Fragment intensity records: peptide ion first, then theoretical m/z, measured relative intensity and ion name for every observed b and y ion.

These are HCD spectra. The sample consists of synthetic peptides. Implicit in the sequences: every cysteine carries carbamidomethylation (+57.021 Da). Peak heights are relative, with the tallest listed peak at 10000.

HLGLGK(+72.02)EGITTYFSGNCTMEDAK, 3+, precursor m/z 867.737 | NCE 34
- m/z:147.113 | i:3486 | id:y1
- m/z:218.150 | i:3567 | id:y2
- m/z:251.150 | i:3867 | id:b2
- m/z:308.172 | i:826 | id:b3
- m/z:333.177 | i:2233 | id:y3
- m/z:339.700 | i:949 | id:b6 2+
- m/z:404.222 | i:1198 | id:b7 2+
- m/z:421.256 | i:1226 | id:b4
- m/z:432.732 | i:3235 | id:b8 2+
- m/z:462.219 | i:3240 | id:y4
- m/z:478.277 | i:837 | id:b5
- m/z:489.274 | i:1990 | id:b9 2+
- m/z:539.798 | i:1826 | id:b10 2+
- m/z:593.260 | i:2847 | id:y5
- m/z:678.393 | i:4092 | id:b6
- m/z:694.308 | i:3196 | id:y6
- m/z:807.436 | i:4426 | id:b7
- m/z:817.415 | i:681 | id:b15 2+
- m/z:864.457 | i:10000 | id:b8
- m/z:977.541 | i:8159 | id:b9
- m/z:1025.403 | i:2257 | id:y9
- m/z:1078.589 | i:2134 | id:b10
- m/z:1179.637 | i:3372 | id:b11
- m/z:1342.700 | i:3958 | id:b12
- m/z:1489.769 | i:1556 | id:b13

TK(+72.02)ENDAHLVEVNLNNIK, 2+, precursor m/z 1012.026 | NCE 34
- m/z:147.113 | i:7485 | id:y1
- m/z:260.197 | i:3538 | id:y2
- m/z:302.171 | i:9912 | id:b2
- m/z:374.240 | i:3801 | id:y3
- m/z:431.214 | i:3083 | id:b3
- m/z:488.283 | i:4824 | id:y4
- m/z:540.770 | i:1290 | id:b9 2+
- m/z:601.367 | i:1803 | id:y5
- m/z:605.291 | i:3357 | id:b10 2+
- m/z:654.825 | i:2539 | id:b11 2+
- m/z:660.284 | i:2729 | id:b5
- m/z:711.847 | i:4590 | id:b12 2+
- m/z:715.410 | i:4280 | id:y6
- m/z:731.321 | i:2129 | id:b6
- m/z:814.478 | i:3247 | id:y7
- m/z:868.380 | i:10000 | id:b7
- m/z:882.432 | i:1655 | id:b15 2+
- m/z:943.521 | i:5571 | id:y8
- m/z:981.464 | i:8398 | id:b8
- m/z:1042.589 | i:8135 | id:y9
- m/z:1080.532 | i:9580 | id:b9
- m/z:1155.673 | i:4453 | id:y10
- m/z:1209.575 | i:6616 | id:b10
- m/z:1292.732 | i:4067 | id:y11
- m/z:1308.643 | i:4644 | id:b11
- m/z:1422.686 | i:3789 | id:b12

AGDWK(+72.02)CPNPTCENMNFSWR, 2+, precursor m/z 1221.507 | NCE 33
- m/z:129.066 | i:351 | id:b2
- m/z:175.119 | i:6494 | id:y1
- m/z:244.093 | i:4275 | id:b3
- m/z:361.198 | i:2534 | id:y2
- m/z:430.172 | i:4236 | id:b4
- m/z:448.230 | i:7534 | id:y3
- m/z:595.299 | i:4089 | id:y4
- m/z:630.288 | i:10000 | id:b5
- m/z:709.342 | i:4915 | id:y5
- m/z:840.382 | i:3508 | id:y6
- m/z:954.425 | i:7578 | id:y7
- m/z:1041.411 | i:924 | id:b17 2+
- m/z:1083.468 | i:4304 | id:y8
- m/z:1359.546 | i:974 | id:b11

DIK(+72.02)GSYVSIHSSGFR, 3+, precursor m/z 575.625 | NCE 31
- m/z:175.119 | i:10000 | id:y1
- m/z:229.118 | i:2627 | id:b2
- m/z:277.140 | i:1344 | id:y5 2+
- m/z:345.670 | i:685 | id:y6 2+
- m/z:379.209 | i:1420 | id:y3
- m/z:429.234 | i:6196 | id:b3
- m/z:495.262 | i:1697 | id:y9 2+
- m/z:553.273 | i:4011 | id:y5
- m/z:573.288 | i:500 | id:b5
- m/z:576.793 | i:498 | id:y10 2+
- m/z:620.309 | i:1121 | id:y11 2+
- m/z:630.317 | i:492 | id:b11 2+
- m/z:648.820 | i:3481 | id:y12 2+
- m/z:690.332 | i:3958 | id:y6
- m/z:736.351 | i:300 | id:b6
- m/z:748.878 | i:2361 | id:y13 2+
- m/z:803.416 | i:941 | id:y7
- m/z:835.420 | i:5938 | id:b7
- m/z:890.448 | i:5957 | id:y8
- m/z:989.516 | i:1246 | id:y9
- m/z:1152.580 | i:266 | id:y10
- m/z:1239.612 | i:380 | id:y11
- m/z:1296.633 | i:527 | id:y12

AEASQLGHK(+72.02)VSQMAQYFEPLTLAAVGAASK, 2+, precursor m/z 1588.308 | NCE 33
- m/z:305.182 | i:5430 | id:y3
- m/z:433.241 | i:8726 | id:y5
- m/z:603.346 | i:5737 | id:y7
- m/z:674.383 | i:6509 | id:y8
- m/z:994.495 | i:10000 | id:b9
- m/z:1093.564 | i:8164 | id:b10

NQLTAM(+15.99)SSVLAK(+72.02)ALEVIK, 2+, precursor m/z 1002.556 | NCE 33
- m/z:147.113 | i:3015 | id:y1
- m/z:243.109 | i:10000 | id:b2
- m/z:260.197 | i:1423 | id:y2
- m/z:356.193 | i:4456 | id:b3
- m/z:359.265 | i:1302 | id:y3
- m/z:457.241 | i:974 | id:b4
- m/z:488.308 | i:1084 | id:y4
- m/z:601.392 | i:831 | id:y5
- m/z:672.429 | i:1885 | id:y6
- m/z:872.545 | i:2316 | id:y7
- m/z:943.582 | i:2908 | id:y8
- m/z:1056.666 | i:3472 | id:y9
- m/z:1155.735 | i:1539 | id:y10
- m/z:1242.767 | i:1626 | id:y11
- m/z:1329.799 | i:2671 | id:y12
- m/z:1476.834 | i:1754 | id:y13
- m/z:1547.871 | i:1545 | id:y14
- m/z:1648.919 | i:1769 | id:y15

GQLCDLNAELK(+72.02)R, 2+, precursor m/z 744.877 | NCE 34
- m/z:175.119 | i:9375 | id:y1
- m/z:186.087 | i:10000 | id:b2
- m/z:299.171 | i:2123 | id:b3
- m/z:375.235 | i:1802 | id:y2
- m/z:488.319 | i:2537 | id:y3
- m/z:617.362 | i:2384 | id:y4
- m/z:688.399 | i:3403 | id:y5
- m/z:802.442 | i:6235 | id:y6
- m/z:915.526 | i:4446 | id:y7
- m/z:1001.436 | i:1898 | id:b9
- m/z:1030.553 | i:5479 | id:y8

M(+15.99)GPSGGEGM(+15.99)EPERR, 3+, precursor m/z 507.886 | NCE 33
- m/z:166.114 | i:2544 | id:y2 2+
- m/z:175.119 | i:5342 | id:y1
- m/z:205.064 | i:3374 | id:b2
- m/z:331.220 | i:4448 | id:y2
- m/z:445.711 | i:3225 | id:y7 2+
- m/z:567.254 | i:4512 | id:y10 2+
- m/z:610.770 | i:9434 | id:y11 2+
- m/z:659.296 | i:10000 | id:y12 2+
- m/z:687.807 | i:5518 | id:y13 2+

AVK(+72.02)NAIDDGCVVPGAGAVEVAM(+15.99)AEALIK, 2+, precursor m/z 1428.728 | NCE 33
- m/z:147.113 | i:615 | id:y1
- m/z:260.197 | i:528 | id:y2
- m/z:371.229 | i:2585 | id:b3
- m/z:373.281 | i:612 | id:y3
- m/z:444.318 | i:1187 | id:y4
- m/z:485.272 | i:1458 | id:b4
- m/z:556.309 | i:6338 | id:b5
- m/z:573.361 | i:470 | id:y5
- m/z:644.398 | i:1161 | id:y6
- m/z:669.393 | i:1539 | id:b6
- m/z:784.420 | i:606 | id:b7
- m/z:791.433 | i:864 | id:y7
- m/z:862.470 | i:1700 | id:y8
- m/z:899.447 | i:935 | id:b8
- m/z:956.468 | i:468 | id:b9
- m/z:961.539 | i:706 | id:y9
- m/z:1090.581 | i:1165 | id:y10
- m/z:1189.650 | i:685 | id:y11
- m/z:1317.708 | i:1132 | id:y13
- m/z:1542.820 | i:10000 | id:y16
- m/z:1641.888 | i:1420 | id:y17

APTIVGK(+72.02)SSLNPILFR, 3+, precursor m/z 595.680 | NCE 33
- m/z:169.097 | i:880 | id:b2
- m/z:175.119 | i:3098 | id:y1
- m/z:270.145 | i:1074 | id:b3
- m/z:322.187 | i:1459 | id:y2
- m/z:323.208 | i:2474 | id:y5 2+
- m/z:370.221 | i:310 | id:b7 2+
- m/z:383.229 | i:1187 | id:b4
- m/z:435.271 | i:2937 | id:y3
- m/z:482.297 | i:1183 | id:b5
- m/z:539.319 | i:594 | id:b6
- m/z:548.355 | i:1417 | id:y4
- m/z:645.408 | i:10000 | id:y5
- m/z:739.435 | i:1181 | id:b7
- m/z:759.451 | i:3953 | id:y6
- m/z:826.467 | i:369 | id:b8
- m/z:872.535 | i:701 | id:y7
- m/z:913.499 | i:556 | id:b9
- m/z:959.567 | i:399 | id:y8
- m/z:1046.599 | i:724 | id:y9

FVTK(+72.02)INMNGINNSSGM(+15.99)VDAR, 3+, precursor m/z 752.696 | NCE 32
- m/z:175.119 | i:1697 | id:y1
- m/z:181.095 | i:10000 | id:y3 2+
- m/z:246.156 | i:5278 | id:y2
- m/z:247.144 | i:3623 | id:b2
- m/z:332.658 | i:309 | id:y6 2+
- m/z:348.192 | i:1434 | id:b3
- m/z:361.183 | i:1798 | id:y3
- m/z:460.251 | i:1108 | id:y4
- m/z:476.711 | i:519 | id:y9 2+
- m/z:539.273 | i:2480 | id:b9 2+
- m/z:548.308 | i:2661 | id:b4
- m/z:607.287 | i:917 | id:y5
- m/z:661.392 | i:1600 | id:b5
- m/z:664.308 | i:3555 | id:y6
- m/z:751.340 | i:3279 | id:y7
- m/z:775.435 | i:2749 | id:b6
- m/z:838.372 | i:3003 | id:y8
- m/z:906.475 | i:400 | id:b7
- m/z:952.415 | i:2225 | id:y9
- m/z:1066.458 | i:1521 | id:y10
- m/z:1077.540 | i:4194 | id:b9
- m/z:1350.607 | i:77 | id:y13

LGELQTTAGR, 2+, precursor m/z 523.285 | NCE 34
- m/z:171.113 | i:1126 | id:b2
- m/z:175.119 | i:2063 | id:y1
- m/z:232.140 | i:359 | id:y2
- m/z:253.140 | i:93 | id:y5 2+
- m/z:300.155 | i:305 | id:b3
- m/z:303.178 | i:99 | id:y3
- m/z:404.225 | i:106 | id:y4
- m/z:505.273 | i:396 | id:y5
- m/z:633.331 | i:533 | id:y6
- m/z:746.416 | i:284 | id:y7
- m/z:875.458 | i:478 | id:y8
- m/z:932.480 | i:10000 | id:y9